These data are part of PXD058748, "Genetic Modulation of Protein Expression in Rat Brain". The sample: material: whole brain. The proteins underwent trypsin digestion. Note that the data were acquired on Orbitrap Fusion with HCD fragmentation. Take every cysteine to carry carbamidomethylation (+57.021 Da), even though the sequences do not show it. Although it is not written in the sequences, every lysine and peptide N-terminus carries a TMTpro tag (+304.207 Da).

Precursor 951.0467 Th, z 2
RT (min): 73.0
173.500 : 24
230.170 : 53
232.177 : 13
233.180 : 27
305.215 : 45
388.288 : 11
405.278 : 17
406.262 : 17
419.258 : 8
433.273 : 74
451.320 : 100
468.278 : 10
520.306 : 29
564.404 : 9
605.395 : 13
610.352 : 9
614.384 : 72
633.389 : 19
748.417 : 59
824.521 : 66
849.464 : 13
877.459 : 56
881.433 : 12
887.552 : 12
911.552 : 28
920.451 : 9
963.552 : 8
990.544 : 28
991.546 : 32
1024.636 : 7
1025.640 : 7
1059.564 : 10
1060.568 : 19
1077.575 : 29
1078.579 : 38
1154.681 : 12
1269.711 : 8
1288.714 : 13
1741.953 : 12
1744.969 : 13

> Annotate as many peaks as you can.
451.320 = y1 +K, 614.384 = y2 +Y, 824.521 = y4 +PI, 911.552 = y5 +S, 1024.636 = y6 +L, 433.273 = b1 +Q, 520.306 = b2 +S, 633.389 = b3 +L, 748.417 = b4 +D, 877.459 = b5 +E, 990.544 = b6 +L, 1077.575 = b7 +S, 1059.564 = b7-H2O, 1269.711 = b9-H2O, 405.278 = a1, 605.395 = a3, 849.464 = a5, 305.215 = intact tag, 991.546 = b6 iso1, 1025.640 = y6 iso1, 1078.579 = b7 iso1

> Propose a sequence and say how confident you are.
QSLDELSPIYK
Reliability: near certain

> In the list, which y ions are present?
y1, y2, y4, y5 and y6.

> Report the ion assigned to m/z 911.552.
Ion y5 is the peak at m/z 911.552: the last 5 residues (SPIYK), charge 1+.

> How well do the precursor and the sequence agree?
From the calculated m/z, 951.0474, an error of -0.8 ppm follows.